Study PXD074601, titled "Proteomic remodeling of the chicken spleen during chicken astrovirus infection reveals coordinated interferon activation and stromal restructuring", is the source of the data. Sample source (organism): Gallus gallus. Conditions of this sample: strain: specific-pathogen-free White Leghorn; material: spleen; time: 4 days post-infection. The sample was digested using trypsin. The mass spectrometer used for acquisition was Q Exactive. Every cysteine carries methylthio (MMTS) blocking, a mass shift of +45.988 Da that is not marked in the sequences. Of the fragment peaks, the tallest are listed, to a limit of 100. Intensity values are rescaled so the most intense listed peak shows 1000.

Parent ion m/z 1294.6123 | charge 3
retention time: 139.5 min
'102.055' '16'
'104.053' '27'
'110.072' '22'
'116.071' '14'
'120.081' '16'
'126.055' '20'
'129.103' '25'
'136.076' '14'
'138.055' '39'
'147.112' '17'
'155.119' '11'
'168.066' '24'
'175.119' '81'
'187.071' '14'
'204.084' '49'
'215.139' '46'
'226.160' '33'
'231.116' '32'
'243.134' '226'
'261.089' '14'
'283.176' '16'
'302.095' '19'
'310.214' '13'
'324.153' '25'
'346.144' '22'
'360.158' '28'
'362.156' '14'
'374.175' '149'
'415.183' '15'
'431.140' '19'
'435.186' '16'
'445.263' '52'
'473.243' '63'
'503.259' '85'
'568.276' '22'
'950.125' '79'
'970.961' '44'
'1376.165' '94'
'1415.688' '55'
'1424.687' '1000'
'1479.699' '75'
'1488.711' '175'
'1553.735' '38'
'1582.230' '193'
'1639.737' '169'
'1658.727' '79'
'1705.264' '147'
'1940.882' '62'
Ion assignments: 175.119 -> y1; 503.259 -> y5; 1658.727 -> y16; 1940.882 -> y19; 970.961 -> y19(2+); 1376.165 -> y26(2+); 1424.687 -> y27(2+); 1553.735 -> y29(2+); 1582.230 -> y30(2+); 1639.737 -> y31(2+); 1705.264 -> y32(2+); 243.134 -> b2; 374.175 -> b3; 473.243 -> b4; 415.183 -> y4-NH3; 1415.688 -> y27-H2O(2+); 215.139 -> a2; 187.071 -> int(GE); 231.116 -> int(MV); 261.089 -> int(EM); 283.176 -> int(GPK); 302.095 -> int(DGE); 324.153 -> int(EPP); 360.158 -> int(EMV); 362.156 -> int(MVM); 431.140 -> int(DGEE); 568.276 -> int(PPEML); 102.055 -> immonium E; 104.053 -> immonium M
Best candidate: LEMVMDGEEPPEMLQVLGPKPTLTEGSPEEDAAADR
Match confidence: very likely
Modified residues: none | Elemental formula: C164H265N41O61S3 | Calculated mass: 3880.8057 Da | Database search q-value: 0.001 | Source protein: Macrophage-capping protein (CAPG, A0A8V0ZG34) | Position in protein: 354-389 | Neutral mass: 3880.815 Da